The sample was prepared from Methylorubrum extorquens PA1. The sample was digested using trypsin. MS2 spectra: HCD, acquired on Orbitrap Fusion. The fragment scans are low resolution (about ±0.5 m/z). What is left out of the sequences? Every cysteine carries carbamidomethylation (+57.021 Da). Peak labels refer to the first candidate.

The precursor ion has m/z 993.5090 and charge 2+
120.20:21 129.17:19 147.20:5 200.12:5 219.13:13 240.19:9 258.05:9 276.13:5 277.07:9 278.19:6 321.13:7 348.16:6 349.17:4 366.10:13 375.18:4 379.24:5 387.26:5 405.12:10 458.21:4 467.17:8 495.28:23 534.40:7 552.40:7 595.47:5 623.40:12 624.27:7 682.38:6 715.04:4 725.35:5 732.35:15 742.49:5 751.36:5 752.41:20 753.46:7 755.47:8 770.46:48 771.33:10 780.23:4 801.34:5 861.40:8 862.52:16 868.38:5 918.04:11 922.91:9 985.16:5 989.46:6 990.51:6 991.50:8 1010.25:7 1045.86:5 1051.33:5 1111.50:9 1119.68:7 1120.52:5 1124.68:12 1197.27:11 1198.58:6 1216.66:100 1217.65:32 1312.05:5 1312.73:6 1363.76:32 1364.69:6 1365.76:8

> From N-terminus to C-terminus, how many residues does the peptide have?
Residue count: 18.

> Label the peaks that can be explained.
  147.20 y(1)
  278.19 y(2)
  862.52 y(8)
  991.50 y(9)
  1119.68 y(11)
  1216.66 y(12)
  1363.76 y(13)
  682.38 y(13)++
  219.13 b(2)
  366.10 b(3)
  495.28 b(4)
  623.40 b(5)
  770.46 b(6)
  1124.68 b(10)
  129.17 y(1)-H2O
  534.40 y(5)-NH3
  1198.58 y(12)-H2O
  348.16 b(3)-H2O
  752.41 b(6)-H2O
  467.17 a(4)
  595.47 a(5)
  742.49 a(6)
  771.33 b(6) isotope
  1120.52 y(11) isotope
  1217.65 y(12) isotope
  1364.69 y(13) isotope

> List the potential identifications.
* FAFEKFPGAEPTLTTAMK (prob. 0.99)

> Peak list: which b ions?
b2, b3, b4, b5, b6 and b10.